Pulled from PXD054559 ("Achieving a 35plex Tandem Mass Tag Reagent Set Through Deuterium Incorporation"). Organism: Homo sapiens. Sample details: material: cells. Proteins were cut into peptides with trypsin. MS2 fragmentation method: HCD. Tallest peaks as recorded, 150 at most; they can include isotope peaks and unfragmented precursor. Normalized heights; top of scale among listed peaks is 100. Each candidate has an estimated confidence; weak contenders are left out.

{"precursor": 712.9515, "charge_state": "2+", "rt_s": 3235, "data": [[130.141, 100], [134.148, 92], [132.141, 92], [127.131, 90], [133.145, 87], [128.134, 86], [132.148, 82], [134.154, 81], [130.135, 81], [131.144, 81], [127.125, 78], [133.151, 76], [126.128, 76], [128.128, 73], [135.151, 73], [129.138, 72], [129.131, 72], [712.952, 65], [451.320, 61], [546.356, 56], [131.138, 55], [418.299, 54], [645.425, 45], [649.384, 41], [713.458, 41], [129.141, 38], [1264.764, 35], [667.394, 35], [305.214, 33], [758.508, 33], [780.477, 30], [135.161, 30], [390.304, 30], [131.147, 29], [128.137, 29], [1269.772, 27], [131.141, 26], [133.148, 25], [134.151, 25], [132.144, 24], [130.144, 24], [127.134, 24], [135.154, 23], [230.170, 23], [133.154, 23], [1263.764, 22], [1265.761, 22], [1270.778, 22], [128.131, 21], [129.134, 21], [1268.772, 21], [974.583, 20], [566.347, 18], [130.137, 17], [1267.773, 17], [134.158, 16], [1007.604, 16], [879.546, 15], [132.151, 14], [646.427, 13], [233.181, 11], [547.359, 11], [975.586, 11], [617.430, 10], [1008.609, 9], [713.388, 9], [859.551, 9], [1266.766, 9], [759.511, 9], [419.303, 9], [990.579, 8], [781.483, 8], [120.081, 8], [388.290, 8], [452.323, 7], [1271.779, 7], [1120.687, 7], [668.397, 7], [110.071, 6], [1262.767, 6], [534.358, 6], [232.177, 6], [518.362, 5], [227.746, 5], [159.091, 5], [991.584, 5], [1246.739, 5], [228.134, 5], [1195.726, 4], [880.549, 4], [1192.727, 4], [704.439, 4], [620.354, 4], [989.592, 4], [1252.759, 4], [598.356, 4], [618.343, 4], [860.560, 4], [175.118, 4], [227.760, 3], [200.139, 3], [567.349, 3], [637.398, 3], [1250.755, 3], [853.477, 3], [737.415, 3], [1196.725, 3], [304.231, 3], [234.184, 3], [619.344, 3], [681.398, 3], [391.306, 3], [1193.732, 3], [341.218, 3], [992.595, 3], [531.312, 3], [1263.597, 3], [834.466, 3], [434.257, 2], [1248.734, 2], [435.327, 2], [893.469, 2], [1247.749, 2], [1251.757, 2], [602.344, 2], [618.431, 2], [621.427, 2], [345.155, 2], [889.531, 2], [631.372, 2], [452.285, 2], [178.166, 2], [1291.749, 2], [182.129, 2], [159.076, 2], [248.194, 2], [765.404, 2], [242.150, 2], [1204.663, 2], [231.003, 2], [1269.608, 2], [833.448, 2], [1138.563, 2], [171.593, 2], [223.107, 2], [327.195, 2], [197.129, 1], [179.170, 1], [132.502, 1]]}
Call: (+304.21)-IQVLTDK(+304.21), likely; (+304.21)-LQVLTDK(+304.21), unlikely
The sequence fits with Ile and with Leu.
Marked peaks for the first candidate:
126.128: reporter
127.125: reporter
127.131: reporter
127.134: reporter
128.128: reporter
128.131: reporter
128.134: reporter
128.137: reporter
129.131: reporter
129.134: reporter
129.138: reporter
129.141: reporter
130.135: reporter
130.137: reporter
130.141: reporter
130.144: reporter
131.138: reporter
131.141: reporter
131.144: reporter
131.147: reporter
132.141: reporter
132.144: reporter
132.148: reporter
132.151: reporter
133.145: reporter
133.148: reporter
133.151: reporter
133.154: reporter
134.148: reporter
134.151: reporter
134.154: reporter
134.158: reporter
135.151: reporter
135.154: reporter
135.161: reporter
200.139: internal QV-CO
228.134: internal QV
305.214: tag ion
341.218: internal QVL
390.304: a1
391.306: a1 isotope
418.299: b1
419.303: b1 isotope
451.320: y1
452.323: y1 isotope
518.362: a2
546.356: b2
547.359: b2 isotope
566.347: y2
567.349: y2 isotope
617.430: a3
618.431: a3 isotope
645.425: b3
646.427: b3 isotope
649.384: y3-H2O
667.394: y3
668.397: y3 isotope
704.439: parent-NH3^2+
712.952: parent^2+
713.458: parent^2+ isotope
758.508: b4
759.511: b4 isotope
780.477: y4
781.483: y4 isotope
859.551: b5
860.560: b5 isotope
879.546: y5
880.549: y5 isotope
974.583: b6
975.586: b6 isotope
989.592: y6-H2O
990.579: y6-NH3
991.584: y6-NH3 isotope
992.595: y6-NH3 2nd isotope
1007.604: y6
1008.609: y6 isotope